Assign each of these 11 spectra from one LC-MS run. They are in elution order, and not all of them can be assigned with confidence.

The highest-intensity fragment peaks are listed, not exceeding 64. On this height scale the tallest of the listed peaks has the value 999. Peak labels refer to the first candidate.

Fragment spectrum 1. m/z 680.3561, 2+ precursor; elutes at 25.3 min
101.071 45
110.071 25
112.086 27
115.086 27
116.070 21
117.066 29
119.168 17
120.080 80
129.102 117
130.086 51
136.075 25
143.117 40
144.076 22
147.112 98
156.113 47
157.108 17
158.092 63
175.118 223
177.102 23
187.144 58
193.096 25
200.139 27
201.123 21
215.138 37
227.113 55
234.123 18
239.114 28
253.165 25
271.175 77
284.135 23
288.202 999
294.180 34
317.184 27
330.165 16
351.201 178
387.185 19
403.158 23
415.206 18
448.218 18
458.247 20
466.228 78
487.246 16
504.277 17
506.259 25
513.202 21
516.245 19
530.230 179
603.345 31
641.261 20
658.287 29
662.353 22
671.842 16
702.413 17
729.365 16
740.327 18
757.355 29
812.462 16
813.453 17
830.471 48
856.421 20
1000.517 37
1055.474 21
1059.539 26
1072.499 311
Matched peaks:
175.118 y1
288.202 y2
504.277 y4
603.345 y5
702.413 y6
830.471 y7
1059.539 y9
415.206 b3
530.230 b4
658.287 b5
757.355 b6
856.421 b7
1072.499 b9
157.108 y1-18
158.092 y1-17
271.175 y2-17
487.246 y4-17
812.462 y7-18
284.135 b2-17
513.202 b4-17
641.261 b5-17
740.327 b6-17
1055.474 b9-17
117.066 a1
729.365 a6
671.842 p-17^2
201.123 int VT
330.165 int TDL
101.071 immonium Q
112.086 immonium R-17
Best hit: (+57.02)-SRNDQVVTDLR, probability 40%

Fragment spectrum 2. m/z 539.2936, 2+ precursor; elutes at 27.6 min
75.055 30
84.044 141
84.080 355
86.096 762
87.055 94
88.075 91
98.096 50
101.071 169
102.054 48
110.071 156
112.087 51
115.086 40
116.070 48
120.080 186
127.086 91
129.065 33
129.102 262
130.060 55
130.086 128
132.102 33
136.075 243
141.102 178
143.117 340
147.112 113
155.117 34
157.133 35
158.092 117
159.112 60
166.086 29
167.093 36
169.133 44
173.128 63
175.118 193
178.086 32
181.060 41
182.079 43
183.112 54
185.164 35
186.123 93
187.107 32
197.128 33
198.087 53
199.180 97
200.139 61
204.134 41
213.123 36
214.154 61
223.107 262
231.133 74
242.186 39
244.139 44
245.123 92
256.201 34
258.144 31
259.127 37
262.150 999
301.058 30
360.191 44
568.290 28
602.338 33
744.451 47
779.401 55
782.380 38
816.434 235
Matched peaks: -
Best hit: no reliable match

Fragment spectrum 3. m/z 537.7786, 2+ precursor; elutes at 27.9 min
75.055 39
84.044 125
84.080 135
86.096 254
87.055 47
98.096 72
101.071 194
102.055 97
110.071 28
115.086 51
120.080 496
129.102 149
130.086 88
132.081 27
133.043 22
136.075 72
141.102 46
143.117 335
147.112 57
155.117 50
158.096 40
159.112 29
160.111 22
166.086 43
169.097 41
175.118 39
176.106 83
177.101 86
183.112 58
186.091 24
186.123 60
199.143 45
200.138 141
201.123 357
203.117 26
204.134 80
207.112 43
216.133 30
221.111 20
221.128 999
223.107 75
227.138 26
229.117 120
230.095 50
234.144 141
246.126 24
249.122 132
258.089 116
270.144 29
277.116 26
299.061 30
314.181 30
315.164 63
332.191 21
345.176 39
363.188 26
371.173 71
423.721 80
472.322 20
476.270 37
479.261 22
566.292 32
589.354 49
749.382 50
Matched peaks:
147.112 y1
234.144 y2
363.188 y3
476.270 y4
589.354 y5
749.382 y6
423.721 y7^2
229.117 b2
129.102 y1-18
130.086 y1-17
216.133 y2-18
345.176 y3-18
201.123 a2
371.173 int PC(+57.02)I
84.044 immonium E-18
84.080 immonium K-17
86.096 immonium L/I
102.055 immonium E
133.043 immonium C(cam)
Best hit: VEPC(+57.02)IIESK, probability 99%
Molecular formula: C46H79N11O16S
Matched intensity: 32%
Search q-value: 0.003
Cleavage: one end was not made by the enzyme

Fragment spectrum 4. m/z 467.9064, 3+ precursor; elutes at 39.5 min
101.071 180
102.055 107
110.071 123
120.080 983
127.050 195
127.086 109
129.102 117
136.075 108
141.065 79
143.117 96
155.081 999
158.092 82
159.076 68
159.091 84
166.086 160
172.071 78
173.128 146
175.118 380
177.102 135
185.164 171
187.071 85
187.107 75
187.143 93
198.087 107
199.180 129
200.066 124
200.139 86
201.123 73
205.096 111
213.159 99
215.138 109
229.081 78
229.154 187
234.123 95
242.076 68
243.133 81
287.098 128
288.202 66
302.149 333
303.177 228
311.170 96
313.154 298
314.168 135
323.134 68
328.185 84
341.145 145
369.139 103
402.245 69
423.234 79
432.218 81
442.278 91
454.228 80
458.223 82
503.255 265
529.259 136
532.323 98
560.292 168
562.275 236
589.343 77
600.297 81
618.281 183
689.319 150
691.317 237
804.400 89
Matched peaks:
175.118 y1
303.177 y2
432.218 y3
503.255 y4
618.281 y5
689.319 y6
458.223 b4
529.259 b5
600.297 b6
158.092 y1-17
198.087 b2-18
311.170 b3-18
101.071 a1
314.168 int LEA
102.055 immonium E
Best hit: (+57.02)-ASLEAAIADAEQR, probability 35%

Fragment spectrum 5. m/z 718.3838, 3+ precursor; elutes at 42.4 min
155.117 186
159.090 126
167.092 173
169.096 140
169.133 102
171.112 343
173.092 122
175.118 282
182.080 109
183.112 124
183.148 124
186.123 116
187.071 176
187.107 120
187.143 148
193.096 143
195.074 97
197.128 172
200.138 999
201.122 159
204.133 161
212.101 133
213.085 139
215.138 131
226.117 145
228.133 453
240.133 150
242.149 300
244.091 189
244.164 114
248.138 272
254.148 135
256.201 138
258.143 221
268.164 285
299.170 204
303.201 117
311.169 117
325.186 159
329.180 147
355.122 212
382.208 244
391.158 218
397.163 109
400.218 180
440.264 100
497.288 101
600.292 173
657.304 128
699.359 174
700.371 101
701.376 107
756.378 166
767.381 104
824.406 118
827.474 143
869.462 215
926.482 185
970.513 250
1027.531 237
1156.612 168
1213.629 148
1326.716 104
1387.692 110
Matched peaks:
204.133 y2
303.201 y3
440.264 y4
600.292 y5
699.359 y6
869.462 y8
970.513 y9
1156.612 y11
1326.716 y13
228.133 b2
299.170 b3
400.218 b4
186.123 y2-18
187.107 y2-17
382.208 b4-18
200.138 a2
240.133 int GLS-18
244.091 int GEG
258.143 int GLS
397.163 int VC(+57.02)H
Best hit: (+57.02)-AVATLQGEGLSVTGIVC(+57.02)HVGK, probability 70%

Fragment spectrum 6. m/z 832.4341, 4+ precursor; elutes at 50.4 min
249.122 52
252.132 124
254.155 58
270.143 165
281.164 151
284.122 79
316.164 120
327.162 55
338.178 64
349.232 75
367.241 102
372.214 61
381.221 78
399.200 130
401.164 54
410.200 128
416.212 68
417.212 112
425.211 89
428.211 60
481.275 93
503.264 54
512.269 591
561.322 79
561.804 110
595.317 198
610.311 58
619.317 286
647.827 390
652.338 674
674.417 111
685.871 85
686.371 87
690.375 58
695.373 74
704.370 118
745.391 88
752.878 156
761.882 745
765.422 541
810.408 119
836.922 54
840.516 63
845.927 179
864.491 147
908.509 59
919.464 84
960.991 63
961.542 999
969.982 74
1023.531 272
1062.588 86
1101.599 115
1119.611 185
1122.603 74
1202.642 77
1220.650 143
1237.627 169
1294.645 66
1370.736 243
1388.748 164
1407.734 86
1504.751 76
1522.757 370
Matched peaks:
338.178 y2
425.211 y3
595.317 y5
652.338 y6
765.422 y7
864.491 y8
961.542 y9
481.275 y9^2
1062.588 y10
1119.611 y11
1220.650 y12
1388.748 y14
367.241 b3
561.322 b4
281.164 b4^2
381.221 b6^2
908.509 b7
1023.531 b8
512.269 b8^2
1122.603 b9
561.804 b9^2
1237.627 b10
619.317 b10^2
1294.645 b11
647.827 b11^2
1407.734 b12
704.370 b12^2
1522.757 b13
761.882 b13^2
810.408 b14^2
845.927 b15^2
919.464 b16^2
969.982 b17^2
1101.599 y11-18
1202.642 y12-18
1370.736 y14-18
685.871 y14-18^2
349.232 b3-18
372.214 b6-18^2
503.264 b8-18^2
610.311 b10-18^2
1504.751 b13-18
752.878 b13-18^2
836.922 b15-18^2
249.122 int FT
252.132 int TPA-18
270.143 int TPA
284.122 int DPA
316.164 int PAF
327.162 int PATG
401.164 int DGLD
417.212 int PAFT
428.211 int PATGT
686.371 y14-18^2 M+1
Best hit: RPIH(+57.02)LSFDVDGLDPAFTPATGTPVLGGLSYR, probability 65%; (+57.02)-RPIHLSFDVDGLDPAFTPATGTPVLGGLSYR, probability 25%
The peaks do not settle the modification site.

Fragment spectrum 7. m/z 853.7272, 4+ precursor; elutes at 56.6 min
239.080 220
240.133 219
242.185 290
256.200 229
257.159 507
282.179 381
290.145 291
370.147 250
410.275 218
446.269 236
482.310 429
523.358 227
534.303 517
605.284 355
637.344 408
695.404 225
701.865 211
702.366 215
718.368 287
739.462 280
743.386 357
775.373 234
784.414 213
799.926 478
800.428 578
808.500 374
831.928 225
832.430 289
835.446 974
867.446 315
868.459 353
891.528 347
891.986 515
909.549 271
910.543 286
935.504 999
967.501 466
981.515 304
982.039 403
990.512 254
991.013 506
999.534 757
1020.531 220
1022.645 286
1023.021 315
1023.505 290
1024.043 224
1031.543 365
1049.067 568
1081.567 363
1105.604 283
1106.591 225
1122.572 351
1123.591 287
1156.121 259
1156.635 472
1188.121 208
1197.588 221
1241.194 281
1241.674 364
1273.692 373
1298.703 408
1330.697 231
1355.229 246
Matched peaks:
482.310 y4
739.462 y6
1273.692 y10
637.344 y10^2
701.865 y11^2
775.373 y12^2
831.928 y13^2
867.446 y14^2
967.501 y16^2
1031.543 y17^2
1188.121 y20^2
1330.697 y23^2
743.386 y12-64^2
799.926 y13-64^2
835.446 y14-64^2
935.504 y16-64^2
999.534 y17-64^2
1023.021 y17-17^2
1298.703 y23-64^2
702.366 y11^2 M+1
800.428 y13-64^2 M+1
832.430 y13^2 M+1
Best hit: QVPALKIDGITIVQSLAIM(+15.99)EYLEETRPIPR as its M+2 isotope, probability 90%
Molecular formula: C153H257N39O46S
Matched intensity: 41%

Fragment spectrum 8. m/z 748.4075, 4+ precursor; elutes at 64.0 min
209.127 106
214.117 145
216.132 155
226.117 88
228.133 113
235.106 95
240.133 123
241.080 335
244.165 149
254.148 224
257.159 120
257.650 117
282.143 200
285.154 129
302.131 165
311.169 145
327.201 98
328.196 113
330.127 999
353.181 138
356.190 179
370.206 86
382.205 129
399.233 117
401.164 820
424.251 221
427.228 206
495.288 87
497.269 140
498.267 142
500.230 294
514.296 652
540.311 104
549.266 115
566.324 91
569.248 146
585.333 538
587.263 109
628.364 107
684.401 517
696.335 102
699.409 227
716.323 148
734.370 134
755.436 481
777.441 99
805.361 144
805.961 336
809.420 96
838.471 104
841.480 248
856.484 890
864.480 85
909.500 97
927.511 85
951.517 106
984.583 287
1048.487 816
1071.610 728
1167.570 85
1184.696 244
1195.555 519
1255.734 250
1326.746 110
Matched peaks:
244.165 y2
984.583 y9
1071.610 y10
1184.696 y11
Best hit: SQQVEHVLMEGAKAAGAVLSAVVDSIRPK, probability 30%

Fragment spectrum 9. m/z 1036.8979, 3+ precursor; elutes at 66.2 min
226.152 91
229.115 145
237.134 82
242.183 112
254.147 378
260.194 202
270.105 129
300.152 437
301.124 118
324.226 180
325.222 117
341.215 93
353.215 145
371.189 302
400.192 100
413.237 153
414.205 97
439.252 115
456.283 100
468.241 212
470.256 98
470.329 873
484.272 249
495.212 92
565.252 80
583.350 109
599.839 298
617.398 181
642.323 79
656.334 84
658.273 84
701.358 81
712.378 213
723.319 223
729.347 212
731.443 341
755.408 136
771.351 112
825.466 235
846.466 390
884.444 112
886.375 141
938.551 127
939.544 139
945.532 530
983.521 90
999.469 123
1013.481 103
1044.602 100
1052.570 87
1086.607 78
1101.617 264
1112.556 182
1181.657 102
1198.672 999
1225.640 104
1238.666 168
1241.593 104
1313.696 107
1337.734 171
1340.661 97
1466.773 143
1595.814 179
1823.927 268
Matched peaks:
1198.672 y21^2
300.152 b3
413.237 b4
712.378 b7
825.466 b8
938.551 b9
Best hit: AVEILADIIQNSTLGEAEIERERGVILR as its M+1 isotope, probability 35%; AVEILADIIQN(+0.98)STLGEAEIERERGVILR, probability 15%; AVEILADIIQ(+0.98)NSTLGEAEIERERGVILR, probability 5%
A deamidated peptide is hard to tell from a heavier isotope of the unmodified one.

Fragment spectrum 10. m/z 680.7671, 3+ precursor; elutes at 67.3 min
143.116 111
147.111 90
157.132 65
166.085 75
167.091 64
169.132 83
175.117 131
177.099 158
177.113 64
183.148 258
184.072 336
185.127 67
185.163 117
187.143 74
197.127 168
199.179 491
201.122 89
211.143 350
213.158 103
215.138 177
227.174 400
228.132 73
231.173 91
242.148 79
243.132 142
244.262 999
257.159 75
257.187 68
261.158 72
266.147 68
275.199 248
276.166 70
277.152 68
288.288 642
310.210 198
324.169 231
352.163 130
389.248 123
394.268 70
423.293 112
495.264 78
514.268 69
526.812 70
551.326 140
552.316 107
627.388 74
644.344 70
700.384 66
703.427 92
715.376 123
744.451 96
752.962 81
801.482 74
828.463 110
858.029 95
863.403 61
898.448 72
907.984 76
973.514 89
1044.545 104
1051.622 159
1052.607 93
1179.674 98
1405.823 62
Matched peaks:
175.117 y1
276.166 y2
389.248 y3
744.451 y6
1051.622 y8
1179.674 y9
1405.823 y11
703.427 y11^2
752.962 y12^2
858.029 y14^2
227.174 b2
423.293 b4
199.179 a2
310.210 int LVP
Best hit: LLVPLVLLQH(+57.02)LLLELTR, probability 65%; LLVPLVLLQHLLLE(+57.02)LTR, probability 5%
The peaks do not settle the modification site.

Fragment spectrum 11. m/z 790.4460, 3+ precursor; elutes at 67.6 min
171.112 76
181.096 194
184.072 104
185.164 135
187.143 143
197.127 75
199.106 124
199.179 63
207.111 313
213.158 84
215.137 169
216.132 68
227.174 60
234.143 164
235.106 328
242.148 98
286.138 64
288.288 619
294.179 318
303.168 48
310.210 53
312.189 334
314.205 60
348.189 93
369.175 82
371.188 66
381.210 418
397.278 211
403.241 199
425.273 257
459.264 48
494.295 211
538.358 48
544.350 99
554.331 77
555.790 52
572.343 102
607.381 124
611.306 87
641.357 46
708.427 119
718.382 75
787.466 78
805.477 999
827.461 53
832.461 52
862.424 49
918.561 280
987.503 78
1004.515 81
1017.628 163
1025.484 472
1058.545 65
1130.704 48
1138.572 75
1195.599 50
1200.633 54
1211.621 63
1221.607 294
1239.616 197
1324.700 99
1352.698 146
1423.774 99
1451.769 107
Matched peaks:
234.143 y2
381.210 y3
494.295 y4
607.381 y5
708.427 y6
805.477 y7
403.241 y7^2
918.561 y8
1017.628 y9
1130.704 y10
235.106 b2
348.189 b3
1025.484 b9
1138.572 b10
1239.616 b11
1352.698 b12
1451.769 b13
216.132 y2-18
787.466 y7-18
1221.607 b11-18
207.111 a2
1211.621 a11
1324.700 a12
1423.774 a13
171.112 int LG
181.096 int PT-18
185.164 int LV-28
187.143 int IT-28
197.127 int IT-18
199.106 int PT
199.179 int LL-28
213.158 int LV
215.137 int IT
227.174 int LL
242.148 int LQ
294.179 int IPT-18
310.210 int VIP
312.189 int IPT
314.205 int TLV
371.188 int LQE
425.273 int IPTL
572.343 int PTLIF
Best hit: YALQELLGDITLVIPTLIFSK, carrying a sodium ion in place of a proton (+21.982 Da) at an undetermined site, probability 90%

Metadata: Sample details: genotype: wild type. Peptides were produced with trypsin as the protease. Spectra were acquired by HCD fragmentation.